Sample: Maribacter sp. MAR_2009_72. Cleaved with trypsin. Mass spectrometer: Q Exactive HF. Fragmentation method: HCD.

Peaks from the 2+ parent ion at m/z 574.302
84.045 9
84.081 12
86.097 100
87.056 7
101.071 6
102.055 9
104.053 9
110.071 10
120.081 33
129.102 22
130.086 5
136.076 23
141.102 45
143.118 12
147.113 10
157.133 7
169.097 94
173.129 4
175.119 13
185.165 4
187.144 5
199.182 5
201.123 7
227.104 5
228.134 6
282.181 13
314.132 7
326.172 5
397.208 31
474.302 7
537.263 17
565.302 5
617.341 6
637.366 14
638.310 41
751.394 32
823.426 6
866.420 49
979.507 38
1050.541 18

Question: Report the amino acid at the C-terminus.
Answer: Arginine (R).

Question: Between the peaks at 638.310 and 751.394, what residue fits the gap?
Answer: Gap: 113.084 | Match: leucine or isoleucine (L/I) | Residue mass: 113.084

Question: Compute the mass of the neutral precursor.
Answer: From (m/z − 1.00728) × 2 we get 1146.589 Da.

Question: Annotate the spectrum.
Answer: 175.119 y1 +R | 537.263 y5 | 638.310 y6 +T | 751.394 y7 +L | 866.420 y8 +D | 979.507 y9 +I | 1050.541 y10 +A | 169.097 b2 +PA | 282.181 b3 +I | 397.208 b4 +D | 141.102 a2 | 86.097 imm(L/I)

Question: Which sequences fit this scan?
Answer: PAIDLTSSSTR
Match probability: 0.99
Alternative assignments: none found

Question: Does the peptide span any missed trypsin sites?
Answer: Missed sites: 0.

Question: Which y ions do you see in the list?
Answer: y1, y5, y6, y7, y8, y9 and y10.